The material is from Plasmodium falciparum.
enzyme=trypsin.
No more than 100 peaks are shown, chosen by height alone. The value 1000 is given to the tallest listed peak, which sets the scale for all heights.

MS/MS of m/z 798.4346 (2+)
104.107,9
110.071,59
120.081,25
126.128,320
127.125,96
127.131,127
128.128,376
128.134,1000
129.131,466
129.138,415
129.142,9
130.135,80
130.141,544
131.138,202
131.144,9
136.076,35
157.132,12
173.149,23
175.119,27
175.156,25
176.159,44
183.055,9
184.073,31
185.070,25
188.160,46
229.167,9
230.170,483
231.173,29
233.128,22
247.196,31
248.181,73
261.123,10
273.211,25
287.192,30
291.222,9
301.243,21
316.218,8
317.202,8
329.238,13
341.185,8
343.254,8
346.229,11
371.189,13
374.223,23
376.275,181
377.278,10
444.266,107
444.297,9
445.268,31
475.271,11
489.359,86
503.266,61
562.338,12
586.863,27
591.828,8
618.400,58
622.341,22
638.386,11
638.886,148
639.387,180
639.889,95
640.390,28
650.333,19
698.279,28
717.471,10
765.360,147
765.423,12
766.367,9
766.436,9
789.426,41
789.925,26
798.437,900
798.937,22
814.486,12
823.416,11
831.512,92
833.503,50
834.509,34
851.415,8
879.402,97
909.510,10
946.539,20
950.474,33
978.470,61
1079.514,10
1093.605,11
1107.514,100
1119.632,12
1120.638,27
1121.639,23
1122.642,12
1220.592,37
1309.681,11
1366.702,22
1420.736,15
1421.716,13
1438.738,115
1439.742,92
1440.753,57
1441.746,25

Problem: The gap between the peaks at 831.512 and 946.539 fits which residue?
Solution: They sit 115.027 apart, and that matches aspartate (D) (residue mass 115.027).

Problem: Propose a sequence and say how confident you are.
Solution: (+229.16)-GSEFDNVELK(+229.16)
Reliability: 99%

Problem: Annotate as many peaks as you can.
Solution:
  120.081 imm. F
  126.128 reporter
  127.125 reporter
  127.131 reporter
  128.128 reporter
  128.134 reporter
  129.131 reporter
  129.138 reporter
  129.142 reporter
  130.135 reporter
  130.141 reporter
  131.138 reporter
  131.144 reporter
  230.170 cleaved tag
  231.173 cleaved tag iso1
  287.192 b1
  346.229 a2
  374.223 b2
  376.275 y1
  377.278 y1 iso1
  475.271 a3
  489.359 y2
  503.266 b3
  618.400 y3
  622.341 a4
  650.333 b4
  717.471 y4
  765.360 b5
  766.367 b5 iso1
  789.426 prec-H2O^2
  789.925 prec-H2O^2 iso1
  798.437 prec^2
  798.937 prec^2 iso1
  814.486 y5-NH3
  831.512 y5
  879.402 b6
  946.539 y6
  950.474 a7
  978.470 b7
  1079.514 a8
  1093.605 y7
  1107.514 b8
  1220.592 b9
  1309.681 y9

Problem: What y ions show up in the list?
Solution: y1, y2, y3, y4, y5, y6, y7 and y9.